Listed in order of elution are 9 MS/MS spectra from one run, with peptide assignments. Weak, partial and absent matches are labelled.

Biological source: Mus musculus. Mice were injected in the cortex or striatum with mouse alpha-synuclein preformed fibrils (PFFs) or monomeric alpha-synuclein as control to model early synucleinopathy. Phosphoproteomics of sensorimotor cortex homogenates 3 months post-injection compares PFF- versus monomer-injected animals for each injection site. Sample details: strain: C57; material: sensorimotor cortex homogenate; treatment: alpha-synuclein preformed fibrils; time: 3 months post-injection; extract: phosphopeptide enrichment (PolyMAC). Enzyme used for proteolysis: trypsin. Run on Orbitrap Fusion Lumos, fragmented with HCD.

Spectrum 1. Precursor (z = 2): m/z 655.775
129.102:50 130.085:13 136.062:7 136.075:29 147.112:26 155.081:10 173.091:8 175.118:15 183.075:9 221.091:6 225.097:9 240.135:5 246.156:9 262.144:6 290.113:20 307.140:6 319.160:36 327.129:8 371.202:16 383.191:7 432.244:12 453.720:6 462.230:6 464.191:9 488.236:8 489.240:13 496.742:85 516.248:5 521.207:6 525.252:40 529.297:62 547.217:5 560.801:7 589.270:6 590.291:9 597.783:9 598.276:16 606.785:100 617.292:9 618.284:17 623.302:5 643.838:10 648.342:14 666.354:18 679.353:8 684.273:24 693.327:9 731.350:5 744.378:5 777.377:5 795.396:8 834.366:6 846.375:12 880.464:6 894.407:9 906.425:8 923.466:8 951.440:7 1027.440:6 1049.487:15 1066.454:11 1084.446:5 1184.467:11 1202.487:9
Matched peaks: y1 (147.112), y3 (319.160), y4 (432.244), y5 (529.297), y6 (666.354), y7 (795.396), y8 2+ (462.230), b2 (221.091), y1-H2O (129.102), y1-NH3 (130.085), y6-H2O (648.342), y7-H2O (777.377), y8-NH3 (906.425), y8-NH3 2+ (453.720), y9-H3PO4 2+ (496.742), y10-H3PO4 (1049.487), y10-H3PO4 2+ (525.252), b3-H3PO4 (290.113), b5-H3PO4 (547.217), b6-H3PO4 (684.273), b8-H3PO4 (894.407), b10-H3PO4 (1066.454), p-H3PO4 2+ (606.785), int PIGD (383.191), imm Y (136.075)
Putative peptide: YGS[+79.9663]QEHPIGDK (prob. 99%)
Formula: C53H80N15O22P | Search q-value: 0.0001 | Stretches of unproven order: Y1-G2, G9-D10

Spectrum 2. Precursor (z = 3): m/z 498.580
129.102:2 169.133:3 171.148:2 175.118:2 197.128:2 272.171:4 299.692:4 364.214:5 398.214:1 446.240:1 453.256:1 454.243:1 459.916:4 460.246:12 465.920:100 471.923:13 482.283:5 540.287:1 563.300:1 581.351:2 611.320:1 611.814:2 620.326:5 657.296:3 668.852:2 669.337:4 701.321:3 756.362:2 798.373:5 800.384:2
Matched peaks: y1 (175.118), y2 (272.171), y5 2+ (299.692), y6 2+ (364.214), y4-NH3 (482.283), y5-NH3 (581.351), y10-H3PO4 2+ (563.300), y11-H3PO4 2+ (620.326), b4-H3PO4 (453.256), b5-H3PO4 (540.287), b6-H3PO4 (669.337), b7-H3PO4 (798.373), b11-H3PO4 2+ (611.320), p-H3PO4 3+ (465.920)
Putative peptide: RNLS[+79.9663]SEEVARPR (prob. 60%) or RNLSS[+79.9663]EEVARPR (prob. 40%)

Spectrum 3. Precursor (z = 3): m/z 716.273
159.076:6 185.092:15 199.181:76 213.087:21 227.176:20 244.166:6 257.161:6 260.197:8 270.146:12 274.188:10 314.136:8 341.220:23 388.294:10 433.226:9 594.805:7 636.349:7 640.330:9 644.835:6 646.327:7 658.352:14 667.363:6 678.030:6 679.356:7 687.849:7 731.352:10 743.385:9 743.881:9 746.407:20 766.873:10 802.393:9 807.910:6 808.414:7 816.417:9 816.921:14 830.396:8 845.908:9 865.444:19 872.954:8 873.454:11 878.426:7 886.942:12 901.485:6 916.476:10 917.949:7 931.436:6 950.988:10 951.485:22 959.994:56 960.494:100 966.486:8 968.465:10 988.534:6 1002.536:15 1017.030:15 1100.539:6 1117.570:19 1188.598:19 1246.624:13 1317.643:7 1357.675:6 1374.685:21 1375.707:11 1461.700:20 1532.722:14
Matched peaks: y2 (274.188), y2-NH3 (257.161)
Putative peptide: SGPQC[+57.0215]SSPTC[+57.0215]QEET[+79.9663]EDVR (prob. 25%) or SGPQC[+57.0215]SS[+79.9663]PTC[+57.0215]QEETEDVR (prob. 20%) or S[+79.9663]GPQC[+57.0215]SSPTC[+57.0215]QEETEDVR (prob. 5%) or SGPQC[+57.0215]S[+79.9663]SPTC[+57.0215]QEETEDVR (prob. 5%)

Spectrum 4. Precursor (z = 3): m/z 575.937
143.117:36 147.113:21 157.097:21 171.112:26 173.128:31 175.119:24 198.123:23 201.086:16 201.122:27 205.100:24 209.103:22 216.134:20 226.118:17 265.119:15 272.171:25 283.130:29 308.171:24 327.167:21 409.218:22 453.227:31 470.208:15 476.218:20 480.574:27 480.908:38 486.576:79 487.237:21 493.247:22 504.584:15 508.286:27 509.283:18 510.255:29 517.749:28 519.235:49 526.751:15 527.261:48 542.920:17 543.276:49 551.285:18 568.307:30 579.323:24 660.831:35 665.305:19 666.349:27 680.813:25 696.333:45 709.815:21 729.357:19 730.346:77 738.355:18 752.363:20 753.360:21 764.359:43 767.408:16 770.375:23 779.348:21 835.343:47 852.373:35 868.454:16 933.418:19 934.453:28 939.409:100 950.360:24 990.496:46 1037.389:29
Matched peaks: y1 (175.119), y3 (409.218), y4 (508.286), y5 (579.323), y6 (666.349), y7 (767.408), y13 2+ (709.815), y14 3+ (519.235), b2 (171.112), b3 (308.171), y10-H3PO4 (990.496), y13-H3PO4 2+ (660.831), y14-H3PO4 2+ (729.357), a2 (143.117), p-H3PO4 3+ (543.276)
Putative peptide: VAHSDKPGS[+79.9663]TSAVSFR (prob. 90%) or VAHSDKPGST[+79.9663]SAVSFR (prob. 5%)
Formula: C70H113N22O27P | Stretches of unproven order: V1-A2, S4-S9, S14-F15

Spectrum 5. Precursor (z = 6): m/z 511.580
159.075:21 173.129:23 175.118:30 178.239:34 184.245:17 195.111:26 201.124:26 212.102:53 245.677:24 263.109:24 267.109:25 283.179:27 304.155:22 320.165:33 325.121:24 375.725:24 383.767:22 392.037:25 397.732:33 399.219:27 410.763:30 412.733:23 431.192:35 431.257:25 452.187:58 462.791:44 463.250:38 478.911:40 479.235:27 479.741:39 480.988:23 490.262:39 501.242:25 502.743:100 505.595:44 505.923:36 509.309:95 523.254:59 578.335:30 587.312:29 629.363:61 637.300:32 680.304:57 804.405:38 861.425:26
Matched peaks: y5 (509.309), y7 (804.405), y8 (861.425), y9 2+ (479.741), y9 3+ (320.165), y10 2+ (523.254), b2 (267.109), b4 (452.187), b6 (680.304), y2-NH3 (201.124), y6-H3PO4 (578.335), b8-H2O 2+ (431.192), int PGK (283.179)
Putative peptide: EHANIDAQSGSQAPNPSTTISPGKS[+79.9663]PPPAK (prob. 90%)
Formula: C126H203N38O49P | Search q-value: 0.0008 | Stretches of unproven order: E1-H2, A3-N4, I5-D6, A7-I20, K24-S25, P26-K30

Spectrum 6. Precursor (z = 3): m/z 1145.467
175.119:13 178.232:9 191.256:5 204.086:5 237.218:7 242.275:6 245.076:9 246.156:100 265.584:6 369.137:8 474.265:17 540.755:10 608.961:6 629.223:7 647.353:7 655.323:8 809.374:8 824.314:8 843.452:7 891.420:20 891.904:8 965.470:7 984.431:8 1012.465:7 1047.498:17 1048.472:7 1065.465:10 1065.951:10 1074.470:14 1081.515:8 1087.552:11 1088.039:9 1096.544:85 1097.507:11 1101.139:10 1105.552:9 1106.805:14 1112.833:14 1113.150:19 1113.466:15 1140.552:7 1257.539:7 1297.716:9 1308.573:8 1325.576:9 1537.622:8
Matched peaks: y1 (175.119), y2 (246.156), y4 (474.265), y7 (809.374), y8 (965.470), y9 2+ (540.755), y15 2+ (891.420), b9 (824.314), y23-H3PO4 2+ (1325.576), b4-H2O (369.137)
Putative peptide: EGEAAGGDHETES[+79.9663]TSDKETDIDDRYGDLDAR (prob. 25%) or EGEAAGGDHETESTS[+79.9663]DKETDIDDRYGDLDAR (prob. 25%) or EGEAAGGDHET[+79.9663]ESTSDKETDIDDRYGDLDAR (prob. 20%) or EGEAAGGDHETEST[+79.9663]SDKETDIDDRYGDLDAR (prob. 15%)

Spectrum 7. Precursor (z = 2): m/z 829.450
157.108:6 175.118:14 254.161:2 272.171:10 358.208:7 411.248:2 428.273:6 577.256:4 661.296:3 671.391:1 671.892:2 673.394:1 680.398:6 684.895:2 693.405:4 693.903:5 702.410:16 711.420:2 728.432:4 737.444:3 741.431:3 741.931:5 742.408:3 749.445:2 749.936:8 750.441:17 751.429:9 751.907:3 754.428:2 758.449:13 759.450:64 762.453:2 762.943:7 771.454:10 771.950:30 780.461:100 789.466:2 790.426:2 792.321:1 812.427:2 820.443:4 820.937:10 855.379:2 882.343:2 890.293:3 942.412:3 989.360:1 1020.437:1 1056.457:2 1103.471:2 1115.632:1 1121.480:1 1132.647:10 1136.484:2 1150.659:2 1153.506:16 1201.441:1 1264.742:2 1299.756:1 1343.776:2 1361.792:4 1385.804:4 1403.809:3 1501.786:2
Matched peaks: y1 (175.118), y3 (428.273), y13 (1501.786), b2 (254.161), b7 (762.453), y1-H2O (157.108), y3-NH3 (411.248), y4-H2O (577.256), y13-H3PO4 (1403.809), y13-H3PO4 2+ (702.410), b11-H3PO4 (1132.647), b13-H3PO4 (1385.804), b13-H3PO4 2+ (693.405), p-H3PO4 2+ (780.461), p-H2O 2+ (820.443), p-NH3 2+ (820.937), b13-H3PO4 2+ M+1 (693.903)
Putative peptide: RPPVVVNLSTS[+79.9663]PRR (prob. 70%) or RPPVVVNLS[+79.9663]TSPRR (prob. 15%) or RPPVVVNLST[+79.9663]SPRR (prob. 5%)

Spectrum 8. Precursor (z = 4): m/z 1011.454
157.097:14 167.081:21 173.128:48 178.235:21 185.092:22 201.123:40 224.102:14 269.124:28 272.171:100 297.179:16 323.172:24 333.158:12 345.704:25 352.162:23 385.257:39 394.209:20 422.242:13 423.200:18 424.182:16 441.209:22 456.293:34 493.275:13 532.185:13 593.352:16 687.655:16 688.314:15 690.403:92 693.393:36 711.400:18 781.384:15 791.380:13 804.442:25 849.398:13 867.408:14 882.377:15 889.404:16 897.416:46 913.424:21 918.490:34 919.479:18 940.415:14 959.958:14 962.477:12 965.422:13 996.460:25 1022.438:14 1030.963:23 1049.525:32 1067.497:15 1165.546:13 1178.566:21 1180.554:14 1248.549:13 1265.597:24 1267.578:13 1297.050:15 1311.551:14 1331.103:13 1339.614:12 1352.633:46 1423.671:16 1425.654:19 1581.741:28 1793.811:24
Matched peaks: y2 (272.171), y3 (385.257), y4 (456.293), y5 (593.352), y5 2+ (297.179), y6 (690.403), y6 2+ (345.704), y7 (804.442), y8 (918.490), y9 (1049.525), y10 (1178.566), y11 (1265.597), y12 (1352.633), y13 (1423.671), y15 (1581.741), y15 2+ (791.380), y17 (1793.811), y17 2+ (897.416), y19 2+ (996.460), y37 3+ (1248.549), b2 (201.123), b8 (711.400), y7-NH3 2+ (394.209), y20-H3PO4 2+ (1030.963), b8-H2O (693.393), b11-NH3 (962.477), a2 (173.128), int VG (157.097), int PS-H2O (167.081), int PS (185.092), int PGN (269.124), int PGNTA (441.209)
Putative peptide: TVVGPSVAPGNTAPS[+79.9663]PSSPTS[+79.9663]PTPDGTASSEMNNPHAIPR (prob. 25%) or TVVGPSVAPGNTAPSPSS[+79.9663]PTS[+79.9663]PTPDGTASSEMNNPHAIPR (prob. 20%) or TVVGPSVAPGNTAPS[+79.9663]PSS[+79.9663]PTSPTPDGTASSEMNNPHAIPR (prob. 10%) or TVVGPSVAPGNT[+79.9663]APSPSSPTS[+79.9663]PTPDGTASSEMNNPHAIPR (prob. 5%)

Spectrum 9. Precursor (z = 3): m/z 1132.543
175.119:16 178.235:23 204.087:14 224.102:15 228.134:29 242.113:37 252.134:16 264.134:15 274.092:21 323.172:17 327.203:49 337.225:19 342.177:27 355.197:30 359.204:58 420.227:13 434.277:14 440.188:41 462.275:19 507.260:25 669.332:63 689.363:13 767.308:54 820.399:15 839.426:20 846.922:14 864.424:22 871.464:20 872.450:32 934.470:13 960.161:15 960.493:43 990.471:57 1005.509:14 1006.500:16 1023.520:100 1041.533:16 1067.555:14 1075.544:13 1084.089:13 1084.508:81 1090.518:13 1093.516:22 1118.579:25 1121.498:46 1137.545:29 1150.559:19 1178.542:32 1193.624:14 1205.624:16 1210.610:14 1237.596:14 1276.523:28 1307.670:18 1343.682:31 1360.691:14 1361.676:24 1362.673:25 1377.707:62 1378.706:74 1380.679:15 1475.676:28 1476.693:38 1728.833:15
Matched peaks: y1 (175.119), y3 (359.204), y7 (767.308), y11 (1121.498), y15 (1475.676), b2 (228.134), b3 (342.177), b9 (934.470), b12 (1205.624), y7-H3PO4 (669.332), y9-H3PO4 (839.426), y11-H3PO4 (1023.520), y13-H3PO4 (1193.624), y15-H3PO4 (1377.707), y15-H3PO4 2+ (689.363), y19-H3PO4 2+ (871.464), y23-H3PO4 2+ (1090.518), b14-H3PO4 (1361.676), b20-H3PO4 2+ (960.493), int PSG-H2O (224.102), int PSG (242.113), int PPG (252.134), int GLPS (355.197), b14-H3PO4 M+1 (1362.673), y15-H3PO4 M+1 (1378.706)
Putative peptide: LNNLSPASHLASSS[+79.9663]PPPGLPSGLPSGLPSGS[+79.9663]PSR (prob. 55%) or LNNLSPASHLASS[+79.9663]SPPPGLPSGLPSGLPSGS[+79.9663]PSR (prob. 15%) or LNNLSPASHLASSS[+79.9663]PPPGLPSGLPSGLPS[+79.9663]GSPSR (prob. 10%)